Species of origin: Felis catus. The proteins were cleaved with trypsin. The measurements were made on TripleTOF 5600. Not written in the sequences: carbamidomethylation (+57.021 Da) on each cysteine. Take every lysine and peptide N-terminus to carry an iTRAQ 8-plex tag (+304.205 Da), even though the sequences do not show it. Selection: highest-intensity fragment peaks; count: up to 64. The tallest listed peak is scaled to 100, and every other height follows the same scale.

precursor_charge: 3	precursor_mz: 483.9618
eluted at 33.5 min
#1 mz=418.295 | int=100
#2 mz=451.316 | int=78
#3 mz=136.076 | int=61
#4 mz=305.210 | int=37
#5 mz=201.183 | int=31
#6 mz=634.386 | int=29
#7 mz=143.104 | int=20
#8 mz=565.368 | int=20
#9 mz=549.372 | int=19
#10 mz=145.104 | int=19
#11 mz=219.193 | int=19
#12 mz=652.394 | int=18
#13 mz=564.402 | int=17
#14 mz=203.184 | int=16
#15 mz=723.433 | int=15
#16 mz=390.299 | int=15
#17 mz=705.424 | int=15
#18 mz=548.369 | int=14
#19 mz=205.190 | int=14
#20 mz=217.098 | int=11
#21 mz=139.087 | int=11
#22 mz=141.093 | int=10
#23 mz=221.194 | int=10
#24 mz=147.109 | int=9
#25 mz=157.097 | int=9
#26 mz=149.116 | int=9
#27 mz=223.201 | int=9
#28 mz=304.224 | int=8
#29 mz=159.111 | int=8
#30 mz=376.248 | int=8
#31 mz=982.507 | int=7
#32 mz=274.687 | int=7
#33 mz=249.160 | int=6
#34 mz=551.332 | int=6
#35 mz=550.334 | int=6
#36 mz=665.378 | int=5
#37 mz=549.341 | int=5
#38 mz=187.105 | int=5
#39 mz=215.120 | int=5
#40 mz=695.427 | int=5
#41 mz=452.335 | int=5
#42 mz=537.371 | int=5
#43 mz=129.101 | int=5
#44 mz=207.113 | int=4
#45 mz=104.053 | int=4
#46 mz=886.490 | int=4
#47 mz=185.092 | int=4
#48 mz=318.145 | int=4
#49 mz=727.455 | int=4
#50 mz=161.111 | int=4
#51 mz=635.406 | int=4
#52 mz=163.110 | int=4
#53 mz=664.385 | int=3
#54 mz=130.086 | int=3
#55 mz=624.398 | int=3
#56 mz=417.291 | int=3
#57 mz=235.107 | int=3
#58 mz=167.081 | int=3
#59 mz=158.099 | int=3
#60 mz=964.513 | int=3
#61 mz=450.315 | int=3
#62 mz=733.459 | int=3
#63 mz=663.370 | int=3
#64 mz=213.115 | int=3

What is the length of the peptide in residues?
Residues: 7.

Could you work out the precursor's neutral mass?
From (m/z − 1.00728) × 3 we get 1448.864 Da.

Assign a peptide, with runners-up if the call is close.
IFSAYIK, probable, 90%

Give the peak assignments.
y1 at 451.316 | y2 at 564.402 | y3 at 727.455 | b1 at 418.295 | b2 at 565.368 | b3 at 652.394 | b4 at 723.433 | b5 at 886.490 | b3-H2O at 634.386 | b4-H2O at 705.424 | a1 at 390.299 | a2 at 537.371 | a3 at 624.398 | internal-FS-CO at 207.113 | internal-FS-H2O at 217.098 | internal-FS at 235.107 | immonium Y at 136.076 | intact tag at 305.210

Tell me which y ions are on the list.
y1, y2 and y3.

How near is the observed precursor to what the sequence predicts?
We calculate m/z 483.9690, so the error is -14.9 ppm.